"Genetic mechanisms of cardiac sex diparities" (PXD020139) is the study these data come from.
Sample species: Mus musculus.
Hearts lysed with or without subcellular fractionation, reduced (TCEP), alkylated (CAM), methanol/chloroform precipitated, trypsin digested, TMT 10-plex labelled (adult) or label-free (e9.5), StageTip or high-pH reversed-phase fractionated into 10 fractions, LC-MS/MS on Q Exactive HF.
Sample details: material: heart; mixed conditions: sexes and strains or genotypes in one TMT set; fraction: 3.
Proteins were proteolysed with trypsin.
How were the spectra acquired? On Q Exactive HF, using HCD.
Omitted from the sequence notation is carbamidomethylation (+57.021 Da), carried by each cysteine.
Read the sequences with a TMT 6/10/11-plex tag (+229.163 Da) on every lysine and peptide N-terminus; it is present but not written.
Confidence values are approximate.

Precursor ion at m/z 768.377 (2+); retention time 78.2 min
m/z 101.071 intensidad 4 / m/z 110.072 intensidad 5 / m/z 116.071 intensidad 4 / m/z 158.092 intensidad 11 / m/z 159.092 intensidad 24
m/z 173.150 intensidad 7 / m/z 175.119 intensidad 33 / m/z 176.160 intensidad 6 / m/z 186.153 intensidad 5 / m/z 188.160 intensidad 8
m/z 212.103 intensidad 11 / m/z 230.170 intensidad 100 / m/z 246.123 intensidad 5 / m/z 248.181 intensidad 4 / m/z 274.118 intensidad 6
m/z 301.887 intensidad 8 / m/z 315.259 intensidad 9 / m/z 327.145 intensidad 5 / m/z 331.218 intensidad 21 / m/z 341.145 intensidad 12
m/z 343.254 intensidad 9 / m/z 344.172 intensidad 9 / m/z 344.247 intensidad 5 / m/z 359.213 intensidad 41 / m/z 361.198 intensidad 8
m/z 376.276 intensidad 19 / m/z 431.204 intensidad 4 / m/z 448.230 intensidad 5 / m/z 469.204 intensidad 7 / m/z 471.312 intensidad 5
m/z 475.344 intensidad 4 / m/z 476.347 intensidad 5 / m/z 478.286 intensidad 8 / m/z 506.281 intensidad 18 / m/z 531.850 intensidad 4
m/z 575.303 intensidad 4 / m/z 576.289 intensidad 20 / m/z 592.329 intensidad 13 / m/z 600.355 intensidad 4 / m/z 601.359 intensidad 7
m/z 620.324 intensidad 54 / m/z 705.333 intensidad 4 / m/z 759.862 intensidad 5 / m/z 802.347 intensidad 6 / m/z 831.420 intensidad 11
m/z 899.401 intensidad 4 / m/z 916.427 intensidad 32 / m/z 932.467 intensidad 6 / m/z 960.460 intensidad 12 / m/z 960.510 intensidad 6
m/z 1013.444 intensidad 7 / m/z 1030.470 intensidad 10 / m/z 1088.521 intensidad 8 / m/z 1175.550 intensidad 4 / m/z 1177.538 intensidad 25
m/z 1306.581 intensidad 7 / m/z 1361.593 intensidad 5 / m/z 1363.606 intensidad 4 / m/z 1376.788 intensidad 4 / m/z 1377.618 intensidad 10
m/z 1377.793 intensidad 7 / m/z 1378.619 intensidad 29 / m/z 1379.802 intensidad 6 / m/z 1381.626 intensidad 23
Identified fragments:
mz,ion
230.170,intact tag
620.324,b3
359.213,b1
175.119,y1
916.427,y7
1177.538,y9
159.092,W immonium
331.218,a1
576.289,y4
506.281,b2
592.329,a3
960.460,b6
341.145,internal PNE
212.103,internal NP
831.420,b5
158.092,y1-NH3
1030.470,y8
344.172,y2-NH3
478.286,a2
361.198,y2
1088.521,b7
1013.444,y8-NH3
469.204,internal PNEQ
932.467,a6
802.347,y6-NH3
274.118,internal SW
448.230,y3
246.123,internal SW-CO
759.862,p-NH3²⁺
899.401,y7-NH3
705.333,y5
1175.550,b8
431.204,y3-NH3
101.071,Q immonium
Putative peptide: EFNPNEQSWR (prob. 99%)
Elemental formula: C65[13C]4H99N18[15N]O21 | Calculated mass: 1534.7367 Da | Share of listed intensity explained: 71% | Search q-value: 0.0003 | Protein: DnaJ homolog subfamily A member 4 (Dnaja4, Q9JMC3) | Organism: Mus musculus | Neutral mass: 1534.739 Da | Residues whose order the peaks leave open: P4-N5